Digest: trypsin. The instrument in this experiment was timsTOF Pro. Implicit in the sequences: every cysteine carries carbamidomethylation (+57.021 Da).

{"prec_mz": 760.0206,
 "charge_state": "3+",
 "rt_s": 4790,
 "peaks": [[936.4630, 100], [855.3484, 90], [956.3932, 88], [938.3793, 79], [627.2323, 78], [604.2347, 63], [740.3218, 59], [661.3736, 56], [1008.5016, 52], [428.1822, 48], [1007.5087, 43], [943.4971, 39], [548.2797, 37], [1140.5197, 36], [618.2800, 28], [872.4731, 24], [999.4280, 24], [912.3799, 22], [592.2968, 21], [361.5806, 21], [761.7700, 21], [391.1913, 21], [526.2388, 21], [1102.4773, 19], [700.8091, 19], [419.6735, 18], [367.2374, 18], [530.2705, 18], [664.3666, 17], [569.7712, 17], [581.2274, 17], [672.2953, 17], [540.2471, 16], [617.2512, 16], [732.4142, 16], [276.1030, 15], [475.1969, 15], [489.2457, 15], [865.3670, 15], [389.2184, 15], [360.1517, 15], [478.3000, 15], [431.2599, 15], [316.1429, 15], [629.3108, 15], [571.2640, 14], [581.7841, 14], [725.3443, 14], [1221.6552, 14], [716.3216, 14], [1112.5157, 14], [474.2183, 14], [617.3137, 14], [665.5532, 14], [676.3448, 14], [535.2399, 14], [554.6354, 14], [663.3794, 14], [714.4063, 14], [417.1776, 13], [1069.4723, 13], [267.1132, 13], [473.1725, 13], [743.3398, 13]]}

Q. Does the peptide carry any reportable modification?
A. Yes. What should be reported: oxidation on M15.

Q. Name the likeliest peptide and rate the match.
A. HEASDSIDTLAMAGM[Oxidation]ALQCLK
Probability correct: 0.99

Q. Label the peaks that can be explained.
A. b2 (267.11), int(AGM[Oxidation]) (276.10), b8(2+) (428.18), b10-H2O(2+) (526.24), b10(2+) (535.24), y4 (548.28), y10(2+) (569.77), b6 (627.23), y5 (661.37), y6 (732.41), b7 (740.32), b8 (855.35), y8 (936.46), b9-H2O (938.38), y9-CH4SO (943.50), b9 (956.39), y9 (1007.51), b10 (1069.47), a11 (1112.52), b11 (1140.52)

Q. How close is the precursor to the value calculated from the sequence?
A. m/z calculated: 760.0219. Resulting error: -1.7 ppm.

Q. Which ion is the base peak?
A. The identity of the m/z 936.4630 peak is y8: the last 8 residues (GMALQCLK), charge 1+.

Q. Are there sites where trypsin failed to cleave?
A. Missed cleavages: none.

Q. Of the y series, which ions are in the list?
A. y4, y5, y6, y8, y9 and y10.